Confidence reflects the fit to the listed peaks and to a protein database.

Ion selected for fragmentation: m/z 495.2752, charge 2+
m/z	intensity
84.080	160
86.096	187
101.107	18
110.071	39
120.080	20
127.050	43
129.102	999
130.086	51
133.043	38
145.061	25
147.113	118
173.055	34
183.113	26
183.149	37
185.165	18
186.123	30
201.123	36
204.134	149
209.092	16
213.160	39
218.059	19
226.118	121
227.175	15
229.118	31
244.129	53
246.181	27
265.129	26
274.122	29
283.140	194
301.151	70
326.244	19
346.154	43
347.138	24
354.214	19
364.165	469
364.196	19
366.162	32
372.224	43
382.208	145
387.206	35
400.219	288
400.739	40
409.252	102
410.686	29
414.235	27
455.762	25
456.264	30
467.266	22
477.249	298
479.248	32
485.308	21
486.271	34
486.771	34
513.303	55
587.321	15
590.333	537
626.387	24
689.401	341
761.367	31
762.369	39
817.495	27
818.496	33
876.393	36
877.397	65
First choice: GDKVIIC(+57.02)GK (prob. 99%)
PTMs: carbamidomethylation on C7; Calculated monoisotopic mass: 988.5376 Da; Precursor error: -1.7 ppm; Share of listed intensity explained: 85%; Bond coverage: 7 of 8; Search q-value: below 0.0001; Observed mass: 988.536 Da; Order not shown by the fragments: G1-D2
Fragment ions:
* 84.080 = immonium K-NH3
* 86.096 = immonium L/I
* 101.107 = immonium K
* 129.102 = y1-H2O
* 130.086 = y1-NH3
* 133.043 = immonium C(cam)
* 145.061 = a2
* 147.113 = y1
* 173.055 = b2
* 185.165 = internal-VI-CO
* 186.123 = y2-H2O
* 204.134 = y2
* 213.160 = internal-VI
* 218.059 = internal-C(+57.02)G
* 227.175 = internal-II
* 244.129 = internal-DK
* 274.122 = internal-IC(+57.02)
* 283.140 = b3-H2O
* 301.151 = b3
* 326.244 = internal-VII
* 346.154 = y3-H2O
* 347.138 = y3-NH3
* 364.165 = y3
* 372.224 = a4
* 382.208 = b4-H2O
* 387.206 = internal-IIC(+57.02)
* 400.219 = b4
* 400.739 = y7-NH3^2
* 409.252 = y7^2
* 477.249 = y4
* 485.308 = a5
* 486.271 = prec-H2O^2
* 486.771 = prec-H2O^2 iso1
* 513.303 = b5
* 590.333 = y5
* 626.387 = b6
* 689.401 = y6
* 817.495 = y7

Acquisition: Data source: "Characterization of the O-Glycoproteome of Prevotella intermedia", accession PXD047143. Source organism: Prevotella intermedia ATCC 25611 = DSM 20706. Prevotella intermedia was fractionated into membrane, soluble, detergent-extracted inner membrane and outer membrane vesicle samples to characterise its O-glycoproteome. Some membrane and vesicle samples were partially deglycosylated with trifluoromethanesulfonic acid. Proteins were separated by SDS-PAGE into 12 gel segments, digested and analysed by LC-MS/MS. Proteins were cut into peptides with trypsin. The spectra were recorded on Orbitrap Fusion Lumos.